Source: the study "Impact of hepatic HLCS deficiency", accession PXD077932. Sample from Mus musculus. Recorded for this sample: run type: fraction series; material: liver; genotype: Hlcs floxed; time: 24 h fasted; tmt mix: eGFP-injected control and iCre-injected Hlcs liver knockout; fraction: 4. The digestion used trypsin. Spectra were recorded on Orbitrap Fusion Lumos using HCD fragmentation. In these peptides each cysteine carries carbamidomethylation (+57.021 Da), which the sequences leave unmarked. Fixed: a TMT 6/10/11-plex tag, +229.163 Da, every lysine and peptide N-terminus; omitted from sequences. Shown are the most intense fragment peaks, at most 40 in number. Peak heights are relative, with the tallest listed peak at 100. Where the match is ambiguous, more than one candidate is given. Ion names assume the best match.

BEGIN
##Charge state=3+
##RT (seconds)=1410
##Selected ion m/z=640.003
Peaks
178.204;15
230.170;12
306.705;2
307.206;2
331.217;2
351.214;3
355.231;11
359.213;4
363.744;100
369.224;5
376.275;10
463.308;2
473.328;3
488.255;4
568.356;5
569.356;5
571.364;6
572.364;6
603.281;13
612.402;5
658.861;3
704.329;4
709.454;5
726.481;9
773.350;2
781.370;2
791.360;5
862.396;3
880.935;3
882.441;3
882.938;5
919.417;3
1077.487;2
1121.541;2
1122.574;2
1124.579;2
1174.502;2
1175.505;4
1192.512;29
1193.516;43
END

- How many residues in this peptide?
  It has 14 residues.

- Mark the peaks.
  376.275: y1 +K, 726.481: y4 +PPR, 363.744: y4²⁺, 359.213: b1 +E, 488.255: b2 +E, 603.281: b3 +D, 704.329: b4 +T, 791.360: b5 +S, 862.396: b6 +A, 919.417: b7 +G, 1077.487: b9 +TG, 1192.512: b10 +D, 612.402: y3-NH3, 306.705: y3-NH3²⁺, 709.454: y4-NH3, 355.231: y4-NH3²⁺, 773.350: b5-H2O, 1174.502: b10-H2O, 331.217: a1, 351.214: internal-PPR, 230.170: whole tag

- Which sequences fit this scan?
  EEDTSAGTGDPPRK, high

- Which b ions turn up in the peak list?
  b1, b2, b3, b4, b5, b6, b7, b9 and b10.

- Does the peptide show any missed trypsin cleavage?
  The sequence shows 1: after R13.

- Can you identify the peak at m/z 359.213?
  The m/z 359.213 peak is b1, meaning the first residue (E), charge 1+.